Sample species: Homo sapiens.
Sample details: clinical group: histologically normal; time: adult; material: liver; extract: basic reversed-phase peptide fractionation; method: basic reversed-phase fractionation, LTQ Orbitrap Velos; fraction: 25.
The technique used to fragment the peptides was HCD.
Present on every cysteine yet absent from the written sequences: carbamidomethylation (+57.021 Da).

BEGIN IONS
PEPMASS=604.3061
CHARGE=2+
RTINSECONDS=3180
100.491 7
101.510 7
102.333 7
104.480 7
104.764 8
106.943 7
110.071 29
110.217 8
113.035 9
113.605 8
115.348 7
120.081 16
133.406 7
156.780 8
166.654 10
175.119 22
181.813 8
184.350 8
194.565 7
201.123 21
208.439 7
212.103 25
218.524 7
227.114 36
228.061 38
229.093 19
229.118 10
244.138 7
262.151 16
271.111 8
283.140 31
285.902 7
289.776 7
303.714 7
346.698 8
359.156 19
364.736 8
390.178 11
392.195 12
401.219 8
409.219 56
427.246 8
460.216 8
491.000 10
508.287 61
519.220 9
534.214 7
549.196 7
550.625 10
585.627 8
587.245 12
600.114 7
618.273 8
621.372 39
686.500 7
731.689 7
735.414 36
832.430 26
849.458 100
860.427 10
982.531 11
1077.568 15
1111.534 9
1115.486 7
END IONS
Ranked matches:
- [Carbamyl]-SDLNNLVFSR [0.99]
PTMs: carbamylation on the N-terminus | Explained intensity: 54% | From protein: Cytochrome P450 4A11 (CYP4A11, Q02928) | Taxon: Homo sapiens
Fragment assignments: 120.08: imm F | 175.12: y1 | 201.12: int. DL-CO | 228.06: b2-H2O | 229.09: int. NN | 229.12: int. DL | 244.14: y2-H2O | 262.15: y2 | 359.16: b3 | 392.20: y3-NH3 | 409.22: y3 | 508.29: y4 | 587.25: b5 | 621.37: y5 | 735.41: y6 | 832.43: y7-NH3 | 849.46: y7 | 1077.57: y9